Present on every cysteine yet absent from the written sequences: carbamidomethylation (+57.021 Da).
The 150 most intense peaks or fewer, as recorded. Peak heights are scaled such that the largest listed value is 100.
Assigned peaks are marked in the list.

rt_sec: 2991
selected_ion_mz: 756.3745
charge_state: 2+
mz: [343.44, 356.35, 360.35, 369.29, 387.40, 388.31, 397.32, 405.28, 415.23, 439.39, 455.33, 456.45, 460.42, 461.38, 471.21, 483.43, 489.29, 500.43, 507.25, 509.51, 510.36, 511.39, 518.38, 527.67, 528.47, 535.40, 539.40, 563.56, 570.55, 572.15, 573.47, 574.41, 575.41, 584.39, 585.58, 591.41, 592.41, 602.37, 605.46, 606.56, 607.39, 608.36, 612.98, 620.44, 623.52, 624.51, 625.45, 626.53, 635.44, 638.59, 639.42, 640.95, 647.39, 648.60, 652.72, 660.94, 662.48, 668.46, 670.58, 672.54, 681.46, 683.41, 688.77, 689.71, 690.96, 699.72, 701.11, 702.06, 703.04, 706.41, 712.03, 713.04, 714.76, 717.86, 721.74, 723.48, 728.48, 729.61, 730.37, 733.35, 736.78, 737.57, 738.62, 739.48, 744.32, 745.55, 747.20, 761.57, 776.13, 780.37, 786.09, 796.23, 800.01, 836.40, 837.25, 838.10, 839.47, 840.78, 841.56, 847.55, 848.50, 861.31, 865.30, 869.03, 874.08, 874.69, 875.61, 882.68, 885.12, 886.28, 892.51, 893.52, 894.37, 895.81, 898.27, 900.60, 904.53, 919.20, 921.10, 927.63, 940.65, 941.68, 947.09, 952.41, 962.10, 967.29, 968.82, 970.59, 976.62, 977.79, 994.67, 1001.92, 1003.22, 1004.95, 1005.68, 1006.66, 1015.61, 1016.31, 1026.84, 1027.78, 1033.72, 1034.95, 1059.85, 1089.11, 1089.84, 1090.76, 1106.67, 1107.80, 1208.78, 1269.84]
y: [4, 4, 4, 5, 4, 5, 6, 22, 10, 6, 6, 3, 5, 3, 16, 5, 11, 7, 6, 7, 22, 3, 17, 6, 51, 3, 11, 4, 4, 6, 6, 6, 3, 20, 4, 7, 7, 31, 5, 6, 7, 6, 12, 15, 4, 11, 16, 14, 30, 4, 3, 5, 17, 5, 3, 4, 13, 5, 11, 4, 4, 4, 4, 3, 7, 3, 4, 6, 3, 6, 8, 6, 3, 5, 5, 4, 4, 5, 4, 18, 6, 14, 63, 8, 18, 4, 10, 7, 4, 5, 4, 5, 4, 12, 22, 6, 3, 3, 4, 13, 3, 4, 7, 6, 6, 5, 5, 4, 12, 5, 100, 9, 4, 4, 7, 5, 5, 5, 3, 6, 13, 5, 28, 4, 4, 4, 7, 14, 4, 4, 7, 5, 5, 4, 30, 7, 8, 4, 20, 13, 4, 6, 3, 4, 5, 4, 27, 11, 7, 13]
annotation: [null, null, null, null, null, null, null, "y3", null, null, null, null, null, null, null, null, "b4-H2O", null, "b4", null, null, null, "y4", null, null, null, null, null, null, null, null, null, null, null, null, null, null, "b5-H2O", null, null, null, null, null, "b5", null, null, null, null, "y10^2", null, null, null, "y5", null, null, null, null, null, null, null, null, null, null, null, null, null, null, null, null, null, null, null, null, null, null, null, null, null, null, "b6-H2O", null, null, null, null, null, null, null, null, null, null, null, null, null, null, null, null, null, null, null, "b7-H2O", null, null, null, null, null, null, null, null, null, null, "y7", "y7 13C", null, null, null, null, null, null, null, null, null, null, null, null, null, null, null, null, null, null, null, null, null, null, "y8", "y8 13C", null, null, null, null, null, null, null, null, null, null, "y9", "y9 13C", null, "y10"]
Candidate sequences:
1) EIYTLMNELTER (0.99)
Modifications: none; Monoisotopic mass: 1510.7337 Da; Backbone bonds with an ion: 7 of 11; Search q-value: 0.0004; Protein match: Ribose import ATP-binding protein RbsA (rbsA, P36947); Protein positions: 431-442; Neutral mass: 1510.734 Da

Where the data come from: The sample was obtained from Bacillus subtilis subsp. subtilis str. 168. Conditions of this sample: strain: 168 trp+; material: cells (intracellular proteins); extract: Arg-C digest; method: LTQ Orbitrap Elite, CID. The fragmentation method was CID. Low-resolution MS/MS; allow 0.5 m/z on fragment masses.